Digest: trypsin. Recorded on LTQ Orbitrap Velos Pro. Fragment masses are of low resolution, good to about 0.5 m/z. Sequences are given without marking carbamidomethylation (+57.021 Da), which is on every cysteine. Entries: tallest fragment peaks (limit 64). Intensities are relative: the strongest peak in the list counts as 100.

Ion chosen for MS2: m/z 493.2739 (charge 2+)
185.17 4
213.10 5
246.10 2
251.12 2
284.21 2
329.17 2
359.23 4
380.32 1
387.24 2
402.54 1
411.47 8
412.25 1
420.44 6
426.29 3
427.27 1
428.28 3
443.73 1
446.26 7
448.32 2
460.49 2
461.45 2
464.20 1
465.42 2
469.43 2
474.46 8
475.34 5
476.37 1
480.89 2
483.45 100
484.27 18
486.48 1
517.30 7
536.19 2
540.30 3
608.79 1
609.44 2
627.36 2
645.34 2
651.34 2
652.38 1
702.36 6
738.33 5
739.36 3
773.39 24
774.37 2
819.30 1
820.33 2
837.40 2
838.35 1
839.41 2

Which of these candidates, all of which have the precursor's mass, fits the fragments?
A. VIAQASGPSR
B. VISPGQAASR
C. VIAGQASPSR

It's C: VIAGQASPSR. Counting the matched b and y ions gives 10 for A, 4 for B and 13 for C.

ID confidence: 0.99
Fragment matches:
185.17 a2
213.10 b2
359.23 y3
387.24 y8++
428.28 y4-H2O
446.26 y4
469.43 b5
517.30 y5
540.30 b6
645.34 y6
702.36 y7
773.39 y8
774.37 y8 M+1